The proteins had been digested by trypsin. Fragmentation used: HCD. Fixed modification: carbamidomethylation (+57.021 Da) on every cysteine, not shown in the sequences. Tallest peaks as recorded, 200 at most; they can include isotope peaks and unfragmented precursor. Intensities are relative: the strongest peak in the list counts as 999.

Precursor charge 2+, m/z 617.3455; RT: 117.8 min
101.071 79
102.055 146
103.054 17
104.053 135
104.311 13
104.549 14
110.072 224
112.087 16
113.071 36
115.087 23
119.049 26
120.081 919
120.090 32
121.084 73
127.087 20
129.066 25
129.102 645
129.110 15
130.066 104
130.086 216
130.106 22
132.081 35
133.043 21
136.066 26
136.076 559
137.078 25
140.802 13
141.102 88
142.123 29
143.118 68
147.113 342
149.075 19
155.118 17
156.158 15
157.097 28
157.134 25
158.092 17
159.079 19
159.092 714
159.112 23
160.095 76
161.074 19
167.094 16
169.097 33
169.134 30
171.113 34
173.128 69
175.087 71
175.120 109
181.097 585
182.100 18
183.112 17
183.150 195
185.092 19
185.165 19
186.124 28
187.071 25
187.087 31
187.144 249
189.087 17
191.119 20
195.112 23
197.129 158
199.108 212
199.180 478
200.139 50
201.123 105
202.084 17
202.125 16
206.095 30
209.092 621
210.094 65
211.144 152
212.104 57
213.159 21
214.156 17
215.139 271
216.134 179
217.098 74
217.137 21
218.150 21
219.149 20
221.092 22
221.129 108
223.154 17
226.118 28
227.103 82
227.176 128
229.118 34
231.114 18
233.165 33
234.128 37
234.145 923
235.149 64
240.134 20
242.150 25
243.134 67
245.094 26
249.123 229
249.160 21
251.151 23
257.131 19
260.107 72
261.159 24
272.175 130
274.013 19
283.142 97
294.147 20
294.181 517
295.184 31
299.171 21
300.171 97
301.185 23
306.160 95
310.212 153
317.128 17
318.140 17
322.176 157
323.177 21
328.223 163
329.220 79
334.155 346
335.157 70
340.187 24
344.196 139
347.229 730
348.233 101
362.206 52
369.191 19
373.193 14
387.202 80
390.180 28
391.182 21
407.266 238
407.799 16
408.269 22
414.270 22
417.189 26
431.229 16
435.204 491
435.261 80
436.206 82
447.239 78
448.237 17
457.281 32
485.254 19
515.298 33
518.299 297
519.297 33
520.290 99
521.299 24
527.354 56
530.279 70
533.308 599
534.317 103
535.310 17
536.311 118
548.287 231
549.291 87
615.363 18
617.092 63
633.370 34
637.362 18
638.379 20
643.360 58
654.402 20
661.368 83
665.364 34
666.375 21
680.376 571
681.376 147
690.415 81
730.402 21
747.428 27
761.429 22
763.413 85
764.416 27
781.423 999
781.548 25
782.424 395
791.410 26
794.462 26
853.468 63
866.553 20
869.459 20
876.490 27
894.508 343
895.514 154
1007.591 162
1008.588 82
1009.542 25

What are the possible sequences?
EPLLTFWLSK (99%)

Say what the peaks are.
102.055 → a1
120.081 → immonium F
121.084 → immonium F 13C
129.102 → y1-H2O
130.086 → y1-NH3
147.113 → y1
159.092 → immonium W
160.095 → immonium W 13C
173.128 → int(LS-CO)
183.112 → int(LS-H2O)
183.150 → int(PL-CO)
187.144 → int(LT-CO)
197.129 → int(LT-H2O)
199.108 → a2
199.180 → int(LL-CO)
201.123 → int(LS)
202.125 → int(LS) 13C
209.092 → b2-H2O
210.094 → b2-H2O 13C
211.144 → int(PL)
215.139 → int(LT)
216.134 → y2-H2O
217.137 → y2-H2O 13C
221.129 → int(TF-CO)
227.103 → b2
227.176 → int(LL)
231.114 → int(TF-H2O)
234.145 → y2
235.149 → y2 13C
249.123 → int(TF)
272.175 → int(WL-CO)
300.171 → int(WL)
306.160 → int(FW-CO)
310.212 → int(LLT-H2O)
322.176 → b3-H2O
323.177 → b3-H2O 13C
328.223 → int(LLT)
329.220 → y3-H2O
334.155 → int(FW)
335.157 → int(FW) 13C
340.187 → b3
344.196 → int(LTF-H2O)
347.229 → y3
348.233 → y3 13C
362.206 → int(LTF)
369.191 → int(WLS-H2O)
387.202 → int(WLS)
417.189 → int(TFW-H2O)
435.204 → int(TFW)
435.261 → b4-H2O
436.206 → int(TFW) 13C
447.239 → int(FWL)
515.298 → y4-H2O
533.308 → y4
536.311 → b5-H2O
548.287 → int(LTFW)
549.291 → int(LTFW) 13C
680.376 → y5
681.376 → y5 13C
763.413 → y6-H2O
764.416 → y6-H2O 13C
781.423 → y6
782.424 → y6 13C
869.459 → b7-H2O
876.490 → y7-H2O
894.508 → y7
895.514 → y7 13C
1007.591 → y8
1008.588 → y8 13C

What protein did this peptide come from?
Rac GTPase-activating protein 1 (Racgap1, Q9WVM1, Mus musculus), residues 432 to 441.

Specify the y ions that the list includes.
y1, y2, y3, y4, y5, y6, y7 and y8.

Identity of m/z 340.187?
At m/z 340.187 the ion is b3, which denotes the first 3 residues (EPL), charge 1+.

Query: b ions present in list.
b2 and b3.